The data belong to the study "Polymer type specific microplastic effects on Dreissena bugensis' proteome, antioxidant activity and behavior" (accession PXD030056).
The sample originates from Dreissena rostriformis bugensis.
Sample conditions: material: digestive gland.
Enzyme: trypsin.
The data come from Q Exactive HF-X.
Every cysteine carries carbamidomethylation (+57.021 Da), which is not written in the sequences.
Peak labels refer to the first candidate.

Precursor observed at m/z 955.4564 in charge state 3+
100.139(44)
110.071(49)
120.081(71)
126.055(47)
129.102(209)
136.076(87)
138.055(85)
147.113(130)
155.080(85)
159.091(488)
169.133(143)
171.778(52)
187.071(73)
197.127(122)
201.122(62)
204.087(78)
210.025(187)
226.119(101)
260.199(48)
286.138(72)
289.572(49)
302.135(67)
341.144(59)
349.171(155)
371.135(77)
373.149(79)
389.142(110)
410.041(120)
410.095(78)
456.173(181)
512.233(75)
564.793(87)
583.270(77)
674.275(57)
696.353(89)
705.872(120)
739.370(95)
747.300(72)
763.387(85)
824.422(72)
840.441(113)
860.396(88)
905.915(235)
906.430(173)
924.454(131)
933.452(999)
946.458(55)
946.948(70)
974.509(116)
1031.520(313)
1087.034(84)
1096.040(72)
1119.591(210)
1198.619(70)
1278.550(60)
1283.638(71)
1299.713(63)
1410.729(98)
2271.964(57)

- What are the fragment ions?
  147.113 (y1), 349.171 (y3), 512.233 (y4), 583.270 (y5), 696.353 (y6), 824.422 (y7), 1119.591 (y10), 1410.729 (y13), 705.872 (y13^2), 763.387 (y14^2), 933.452 (y17^2), 1031.520 (y19^2), 1096.040 (y20^2), 187.071 (b2), 373.149 (b3), 674.275 (b6), 129.102 (y1-18), 924.454 (y17-18^2), 1087.034 (y20-18^2), 155.080 (internal GP), 169.133 (internal PV-28), 197.127 (internal PV), 226.119 (internal PQ), 302.135 (internal SDV), 341.144 (internal PQD), 371.135 (internal WSD-18), 389.142 (internal WSD), 456.173 (internal PQDD), 110.071 (imm(H)), 136.076 (imm(Y)), 159.091 (imm(W))

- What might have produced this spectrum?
  GEWSDVEPVPQDDGPHPVVQIAYSDK (confidence 0.90)